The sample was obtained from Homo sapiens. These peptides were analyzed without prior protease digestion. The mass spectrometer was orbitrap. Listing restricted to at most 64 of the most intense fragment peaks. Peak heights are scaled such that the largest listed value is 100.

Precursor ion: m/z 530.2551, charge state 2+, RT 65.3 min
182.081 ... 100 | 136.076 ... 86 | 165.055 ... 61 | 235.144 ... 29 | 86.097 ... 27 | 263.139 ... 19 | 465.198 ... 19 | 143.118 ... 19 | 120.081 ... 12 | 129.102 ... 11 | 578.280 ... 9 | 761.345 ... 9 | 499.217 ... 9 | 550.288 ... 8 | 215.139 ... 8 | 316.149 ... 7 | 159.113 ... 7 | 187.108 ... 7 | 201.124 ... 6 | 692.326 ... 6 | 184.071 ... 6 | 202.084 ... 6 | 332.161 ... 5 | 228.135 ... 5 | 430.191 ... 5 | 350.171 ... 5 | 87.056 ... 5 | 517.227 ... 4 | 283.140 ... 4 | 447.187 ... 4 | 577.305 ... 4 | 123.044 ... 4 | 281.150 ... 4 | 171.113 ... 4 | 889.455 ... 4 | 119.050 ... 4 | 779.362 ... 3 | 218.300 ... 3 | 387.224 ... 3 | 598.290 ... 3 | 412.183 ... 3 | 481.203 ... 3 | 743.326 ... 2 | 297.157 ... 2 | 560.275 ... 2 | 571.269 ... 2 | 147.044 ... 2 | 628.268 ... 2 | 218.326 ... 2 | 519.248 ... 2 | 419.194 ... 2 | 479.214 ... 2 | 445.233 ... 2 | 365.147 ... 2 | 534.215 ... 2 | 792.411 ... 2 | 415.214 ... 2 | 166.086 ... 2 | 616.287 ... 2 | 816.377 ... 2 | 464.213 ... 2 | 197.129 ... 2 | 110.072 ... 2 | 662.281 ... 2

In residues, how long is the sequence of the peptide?
Length: 9 residues.

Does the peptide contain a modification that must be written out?
No, none to report.

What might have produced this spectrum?
YVSDINSVY [99%]

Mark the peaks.
* 182.081 = y1 +Y
* 281.150 = y2 +V
* 263.139 = b2 +YV
* 350.171 = b3 +S
* 465.198 = b4 +D
* 578.280 = b5 +I
* 692.326 = b6 +N
* 779.362 = b7 +S
* 464.213 = y4-18
* 332.161 = b3-18
* 447.187 = b4-18
* 560.275 = b5-18
* 761.345 = b7-18
* 235.144 = a2
* 550.288 = a5
* 159.113 = int. VS-28
* 184.071 = int. NS-18
* 187.108 = int. VS
* 202.084 = int. NS
* 228.135 = int. IN
* 316.149 = int. SDI
* 430.191 = int. SDIN
* 86.097 = immonium L/I
* 87.056 = immonium N
* 136.076 = immonium Y